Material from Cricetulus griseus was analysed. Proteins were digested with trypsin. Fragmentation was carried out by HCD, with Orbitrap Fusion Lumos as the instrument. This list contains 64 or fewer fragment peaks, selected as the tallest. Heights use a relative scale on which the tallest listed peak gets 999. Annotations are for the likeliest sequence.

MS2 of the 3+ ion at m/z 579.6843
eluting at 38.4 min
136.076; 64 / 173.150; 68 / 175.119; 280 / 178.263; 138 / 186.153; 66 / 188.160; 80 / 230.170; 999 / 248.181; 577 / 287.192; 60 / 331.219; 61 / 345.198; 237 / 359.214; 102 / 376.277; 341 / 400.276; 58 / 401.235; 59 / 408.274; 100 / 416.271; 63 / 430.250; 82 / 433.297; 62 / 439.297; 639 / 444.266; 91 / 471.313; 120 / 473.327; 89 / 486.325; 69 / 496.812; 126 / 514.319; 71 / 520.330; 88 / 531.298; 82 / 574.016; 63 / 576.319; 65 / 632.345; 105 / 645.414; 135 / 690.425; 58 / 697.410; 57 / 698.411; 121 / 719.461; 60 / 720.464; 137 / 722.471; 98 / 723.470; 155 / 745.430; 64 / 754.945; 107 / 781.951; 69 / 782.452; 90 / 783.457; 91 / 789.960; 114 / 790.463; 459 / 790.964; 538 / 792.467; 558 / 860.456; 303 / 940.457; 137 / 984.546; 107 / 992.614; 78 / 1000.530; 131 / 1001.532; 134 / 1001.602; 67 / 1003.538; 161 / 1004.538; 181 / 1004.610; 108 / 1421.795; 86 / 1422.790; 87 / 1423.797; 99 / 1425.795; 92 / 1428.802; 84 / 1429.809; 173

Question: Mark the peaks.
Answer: 230.170: cleaved tag | 345.198: b1 | 376.277: y1 | 416.271: a2 | 439.297: y4²⁺ | 444.266: b2 | 496.812: y5²⁺ | 531.298: b3 | 632.345: b4 | 745.430: b5 | 860.456: b6 | 992.614: y5

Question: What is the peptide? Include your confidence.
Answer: (+229.16)-DVSTLN(+0.98)SGK(+229.16)K(+229.16)
Reliability: 95%

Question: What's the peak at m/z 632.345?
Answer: m/z 632.345 corresponds to b4, i.e. the first 4 residues (DVST), charge 1+.